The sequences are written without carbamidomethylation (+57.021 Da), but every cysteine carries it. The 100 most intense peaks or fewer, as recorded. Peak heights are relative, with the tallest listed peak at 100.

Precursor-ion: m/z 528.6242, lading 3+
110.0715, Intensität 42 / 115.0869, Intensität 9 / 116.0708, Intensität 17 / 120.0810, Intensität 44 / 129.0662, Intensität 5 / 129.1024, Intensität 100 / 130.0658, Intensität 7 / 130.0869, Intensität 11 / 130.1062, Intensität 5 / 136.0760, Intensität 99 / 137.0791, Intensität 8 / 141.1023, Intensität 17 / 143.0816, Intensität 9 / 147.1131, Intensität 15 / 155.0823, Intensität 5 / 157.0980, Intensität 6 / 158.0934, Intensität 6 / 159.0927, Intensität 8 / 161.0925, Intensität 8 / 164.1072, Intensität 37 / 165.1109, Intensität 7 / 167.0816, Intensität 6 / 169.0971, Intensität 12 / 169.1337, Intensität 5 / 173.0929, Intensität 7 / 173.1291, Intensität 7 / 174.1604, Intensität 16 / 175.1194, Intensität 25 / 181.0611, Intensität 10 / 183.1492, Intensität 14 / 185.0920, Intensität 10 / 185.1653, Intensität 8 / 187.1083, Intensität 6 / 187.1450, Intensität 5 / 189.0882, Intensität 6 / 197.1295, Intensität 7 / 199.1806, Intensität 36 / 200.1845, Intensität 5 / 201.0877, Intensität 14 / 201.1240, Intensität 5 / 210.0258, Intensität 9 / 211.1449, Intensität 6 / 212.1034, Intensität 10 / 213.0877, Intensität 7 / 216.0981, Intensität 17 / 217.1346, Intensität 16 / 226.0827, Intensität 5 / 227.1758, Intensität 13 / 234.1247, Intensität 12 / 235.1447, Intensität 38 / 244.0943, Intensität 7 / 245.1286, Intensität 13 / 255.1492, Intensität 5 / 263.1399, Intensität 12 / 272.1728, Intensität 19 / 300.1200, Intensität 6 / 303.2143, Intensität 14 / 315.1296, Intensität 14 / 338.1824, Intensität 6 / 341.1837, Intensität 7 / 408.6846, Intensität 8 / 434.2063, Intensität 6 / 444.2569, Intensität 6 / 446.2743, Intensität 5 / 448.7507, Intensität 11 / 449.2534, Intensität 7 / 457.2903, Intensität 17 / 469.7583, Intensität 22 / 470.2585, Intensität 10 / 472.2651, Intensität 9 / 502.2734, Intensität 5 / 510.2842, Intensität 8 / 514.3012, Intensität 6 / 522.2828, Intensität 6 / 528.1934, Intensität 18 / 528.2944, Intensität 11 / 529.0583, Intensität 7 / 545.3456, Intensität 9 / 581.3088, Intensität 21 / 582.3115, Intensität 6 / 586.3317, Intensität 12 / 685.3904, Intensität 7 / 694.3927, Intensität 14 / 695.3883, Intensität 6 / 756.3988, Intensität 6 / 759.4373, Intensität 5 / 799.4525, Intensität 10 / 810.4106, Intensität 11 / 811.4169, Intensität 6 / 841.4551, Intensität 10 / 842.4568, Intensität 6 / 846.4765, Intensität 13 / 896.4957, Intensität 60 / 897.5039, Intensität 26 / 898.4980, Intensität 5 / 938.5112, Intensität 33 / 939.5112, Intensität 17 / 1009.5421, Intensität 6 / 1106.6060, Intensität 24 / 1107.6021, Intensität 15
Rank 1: IIAENFPNVEGKPR
Confidence: secure, 99%
Chemical formula: C71H114N20O21 | Mass error: +2.5 ppm | Intensity explained: 23% | Cleavages seen: 9 of 13 | From protein: NADH:ubiquinone reductase (non-electrogenic) (BN1205_082690, B9PTW2) | Location: 434-447 | Species: Toxoplasma gondii | Precursor neutral mass: 1582.851 Da | Residues the ladder does not order: A3-N5, G11-K12
Peak annotations: [(120.0810, "imm. F"), (158.0934, "y1-NH3"), (175.1194, "y1"), (199.1806, "a2"), (200.1845, "a2 isotope"), (227.1758, "b2"), (255.1492, "y2-NH3"), (272.1728, "y2"), (315.1296, "AEN internal"), (448.7507, "y8 2+"), (449.2534, "y8 2+ isotope"), (457.2903, "y4"), (522.2828, "y9 2+"), (586.3317, "y5"), (685.3904, "y6"), (799.4525, "y7"), (896.4957, "y8"), (897.5039, "y8 isotope")]

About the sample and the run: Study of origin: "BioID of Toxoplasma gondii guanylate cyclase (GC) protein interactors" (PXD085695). Sample species: Toxoplasma gondii RH. Conditions of this sample: strain: RH; material: tachyzoites (purified from human foreskin fibroblasts); treatment: biotin 160 µM; time: 18 h; medium: D10 medium on human foreskin fibroblasts; extract: streptavidin pull-down of biotinylated proteins, on-bead trypsin digest. Enzyme: trypsin. Tandem mass spectra were obtained on Q Exactive.